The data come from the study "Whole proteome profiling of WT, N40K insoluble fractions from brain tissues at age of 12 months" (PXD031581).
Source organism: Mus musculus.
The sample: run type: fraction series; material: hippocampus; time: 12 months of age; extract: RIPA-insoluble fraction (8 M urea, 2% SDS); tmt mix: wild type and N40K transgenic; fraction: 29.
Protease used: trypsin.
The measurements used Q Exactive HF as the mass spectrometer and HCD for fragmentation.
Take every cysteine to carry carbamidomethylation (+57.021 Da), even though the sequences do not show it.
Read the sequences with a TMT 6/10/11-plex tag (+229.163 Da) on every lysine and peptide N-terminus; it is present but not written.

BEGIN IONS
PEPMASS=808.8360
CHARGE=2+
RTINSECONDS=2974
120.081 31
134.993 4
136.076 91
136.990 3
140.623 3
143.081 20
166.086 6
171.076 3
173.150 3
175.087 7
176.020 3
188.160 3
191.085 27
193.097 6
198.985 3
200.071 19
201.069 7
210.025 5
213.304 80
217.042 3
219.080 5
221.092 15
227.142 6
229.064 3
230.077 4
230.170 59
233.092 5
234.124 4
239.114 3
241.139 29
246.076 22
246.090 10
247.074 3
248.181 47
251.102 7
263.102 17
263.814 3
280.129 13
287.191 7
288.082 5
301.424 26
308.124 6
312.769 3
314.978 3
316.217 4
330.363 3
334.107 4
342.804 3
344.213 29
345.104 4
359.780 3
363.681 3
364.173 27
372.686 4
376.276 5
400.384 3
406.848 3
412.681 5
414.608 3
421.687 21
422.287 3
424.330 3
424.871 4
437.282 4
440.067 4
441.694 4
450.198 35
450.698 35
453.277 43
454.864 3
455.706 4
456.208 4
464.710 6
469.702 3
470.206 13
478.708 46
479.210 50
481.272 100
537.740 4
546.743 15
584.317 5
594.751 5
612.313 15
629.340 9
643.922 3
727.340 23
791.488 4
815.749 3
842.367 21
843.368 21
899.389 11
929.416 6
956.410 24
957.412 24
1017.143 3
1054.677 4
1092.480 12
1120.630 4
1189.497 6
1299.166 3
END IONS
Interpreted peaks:
120.08 → imm. F
136.08 → imm. Y
166.09 → y1
191.09 → int SM-CO
193.10 → int GY-CO
201.07 → int SM-H2O
219.08 → int SM
221.09 → int GY
230.08 → int DGG
230.17 → intact tag
233.09 → int YS-H2O
246.09 → int MN
247.07 → int MD
251.10 → int YS
263.10 → y2-NH3
280.13 → y2
287.19 → b1
288.08 → int DDG
308.12 → int GYS
316.22 → a2
344.21 → b2
345.10 → int DDGG
412.68 → b6-H2O^2
421.69 → b6^2
450.20 → b7^2
450.70 → b7^2 M+1
453.28 → a3
469.70 → b8-H2O^2
478.71 → b8^2
479.21 → b8^2 M+1
481.27 → b3
584.32 → a4
594.75 → b10-H2O^2
612.31 → b4
727.34 → b5
842.37 → b6
843.37 → b6 M+1
899.39 → b7
956.41 → b8
957.41 → b8 M+1
Interpretation: GGHMDDGGYSMNF
Assignment confidence: very strong, 99%
Could also be: -
Modified residues: only the fixed ones | Monoisotopic mass: 1615.6598 Da | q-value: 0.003 | Measured neutral mass: 1615.657 Da | Cleavage: one end was not made by the enzyme